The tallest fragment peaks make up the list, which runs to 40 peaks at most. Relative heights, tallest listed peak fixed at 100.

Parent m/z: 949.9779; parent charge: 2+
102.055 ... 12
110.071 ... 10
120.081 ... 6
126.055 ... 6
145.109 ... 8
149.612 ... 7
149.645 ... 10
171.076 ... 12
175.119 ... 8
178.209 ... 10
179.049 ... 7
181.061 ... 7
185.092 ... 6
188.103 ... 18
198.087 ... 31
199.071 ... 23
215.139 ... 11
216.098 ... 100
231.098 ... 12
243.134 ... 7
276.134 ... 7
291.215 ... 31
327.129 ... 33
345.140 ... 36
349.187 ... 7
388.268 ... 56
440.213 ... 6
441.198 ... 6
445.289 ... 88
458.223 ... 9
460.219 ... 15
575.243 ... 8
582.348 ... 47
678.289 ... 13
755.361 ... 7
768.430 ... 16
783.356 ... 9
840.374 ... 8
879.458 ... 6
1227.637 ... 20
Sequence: NTELVDPSFQWHGPK[+144.1021] (99%)
PTMs: an iTRAQ 4-plex tag on K15
Chemical formula: C84[13C]3H127N22[15N]O25
Calculated monoisotopic mass: 1897.9444 Da
Mass error: -1.7 ppm
Matched intensity: 85%
Bond coverage: 9 of 14
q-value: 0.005
Source protein: Zona pellucida-binding protein 1 (Zpbp, Q62522)
Residues whose order the peaks leave open: N1-T2, V5-D6, P7-Q10
Assignments: 102.055 is immonium E, 110.071 is immonium H, 120.081 is immonium F, 145.109 is intact tag, 185.092 is int PS, 188.103 is a2, 198.087 is b2-H2O, 199.071 is b2-NH3, 215.139 is int EL-CO, 216.098 is b2, 231.098 is int TE, 243.134 is int EL, 276.134 is int FQ, 291.215 is y1, 327.129 is b3-H2O, 345.140 is b3, 388.268 is y2, 440.213 is b4-H2O, 441.198 is b4-NH3, 445.289 is y3, 458.223 is b4, 460.219 is int PSFQ, 582.348 is y4, 768.430 is y5, 783.356 is int PSFQWH, 879.458 is y6-NH3, 1227.637 is y9

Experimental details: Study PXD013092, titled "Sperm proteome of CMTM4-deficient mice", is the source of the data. In terms of species, the sample is from Mus musculus. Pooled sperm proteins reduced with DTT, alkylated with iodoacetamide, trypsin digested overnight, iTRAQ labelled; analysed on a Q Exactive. For digestion, trypsin was used. Instrument for these spectra: Q Exactive.